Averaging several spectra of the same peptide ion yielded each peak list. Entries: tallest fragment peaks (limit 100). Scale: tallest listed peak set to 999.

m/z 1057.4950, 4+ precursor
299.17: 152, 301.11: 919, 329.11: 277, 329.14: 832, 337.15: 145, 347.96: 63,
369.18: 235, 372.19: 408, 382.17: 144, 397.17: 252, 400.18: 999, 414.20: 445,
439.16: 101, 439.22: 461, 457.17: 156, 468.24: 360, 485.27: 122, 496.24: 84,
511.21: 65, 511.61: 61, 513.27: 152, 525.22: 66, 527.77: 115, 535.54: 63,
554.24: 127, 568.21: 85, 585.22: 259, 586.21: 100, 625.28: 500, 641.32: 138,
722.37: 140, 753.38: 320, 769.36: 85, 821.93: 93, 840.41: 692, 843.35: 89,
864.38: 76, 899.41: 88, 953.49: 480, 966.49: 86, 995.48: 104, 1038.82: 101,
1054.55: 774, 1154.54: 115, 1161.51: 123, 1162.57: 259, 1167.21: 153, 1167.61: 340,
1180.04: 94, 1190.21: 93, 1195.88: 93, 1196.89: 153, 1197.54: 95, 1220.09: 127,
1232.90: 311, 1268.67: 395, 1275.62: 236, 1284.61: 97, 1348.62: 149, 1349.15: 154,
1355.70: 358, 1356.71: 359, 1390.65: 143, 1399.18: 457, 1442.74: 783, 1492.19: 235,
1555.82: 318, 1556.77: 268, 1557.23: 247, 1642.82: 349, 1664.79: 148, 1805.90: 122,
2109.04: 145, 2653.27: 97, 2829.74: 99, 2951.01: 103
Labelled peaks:
- 439.22: y3+
- 554.24: y4+
- 625.28: y5+
- 753.38: y6+
- 840.41: y7+
- 953.49: y8+
- 1054.55: y9+
- 527.77: y9++
- 1167.61: y10+
- 1268.67: y11+
- 1355.70: y12+
- 1442.74: y13+
- 1555.82: y14+
- 1642.82: y15+
- 821.93: y15++
- 1805.90: y16+
- 2109.04: y19+
- 1162.57: y21++
- 1220.09: y22++
- 1348.62: y24++
- 1399.18: y25++
- 1492.19: y27++
- 1556.77: y28++
- 1664.79: y30++
- 1167.21: y32+++
- 329.14: b3+
- 400.18: b4+
- 513.27: b5+
- 641.32: b6+
- 899.41: b9+
- 468.24: y8-H2O++
- 1275.62: y23-NH3++
- 1390.65: y25-NH3++
- 382.17: b4-H2O+
- 496.24: b5-NH3+
- 372.19: a4+
- 485.27: a5+
- 299.17: internal NAL
- 301.11: internal DNA
- 414.20: internal DNAL
- 1356.71: y12+ isotope
Shortlist:
* VDNALQSGNSQ[+0.9840]ESVTEQDSKDSTYSLSSTLTLSKADYEK | uncertain, 60%
* VDNALQSGNSQESVTEQ[+0.9840]DSKDSTYSLSSTLTLSKADYEK | outside chance, 30%
* VDNALQSGN[+0.9840]SQESVTEQDSKDSTYSLSSTLTLSKADYEK | outside chance, 10%
Localization is not certain.

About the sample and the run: MS2 fragmentation method: HCD.